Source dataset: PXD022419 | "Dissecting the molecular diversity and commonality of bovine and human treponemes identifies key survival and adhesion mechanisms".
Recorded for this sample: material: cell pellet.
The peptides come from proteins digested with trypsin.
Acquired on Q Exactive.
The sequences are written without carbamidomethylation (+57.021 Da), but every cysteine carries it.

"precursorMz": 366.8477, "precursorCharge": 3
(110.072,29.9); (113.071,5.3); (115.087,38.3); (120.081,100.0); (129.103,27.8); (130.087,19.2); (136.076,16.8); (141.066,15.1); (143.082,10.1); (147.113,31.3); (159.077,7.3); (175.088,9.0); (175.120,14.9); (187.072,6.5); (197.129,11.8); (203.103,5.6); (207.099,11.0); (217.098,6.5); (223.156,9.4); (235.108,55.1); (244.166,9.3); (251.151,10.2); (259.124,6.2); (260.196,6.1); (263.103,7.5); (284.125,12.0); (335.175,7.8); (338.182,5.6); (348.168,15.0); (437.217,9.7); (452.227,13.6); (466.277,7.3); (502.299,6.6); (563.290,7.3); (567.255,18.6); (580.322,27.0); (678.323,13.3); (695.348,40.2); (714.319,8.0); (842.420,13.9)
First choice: HLDATPEGMK
Chance of being right: 0.90
Formula: C46H75N13O16S
Calculated mass: 1097.5175 Da
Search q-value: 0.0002
Neutral mass: 1097.521 Da
Fragment assignments: 110.072 is Imm-H, 129.103 is y1-H2O, 130.087 is y1-NH3, 147.113 is y1, 223.156 is a2, 251.151 is b2, 284.125 is PEG internal, 335.175 is y3, 338.182 is a3, 348.168 is b3-H2O, 437.217 is b4
Likely interfering peptide: AADFDNYRK/3 at m/z 367.18, with 143.082 is b2, 466.277 is y3, 580.322 is y4, 695.348 is y5, 842.420 is y6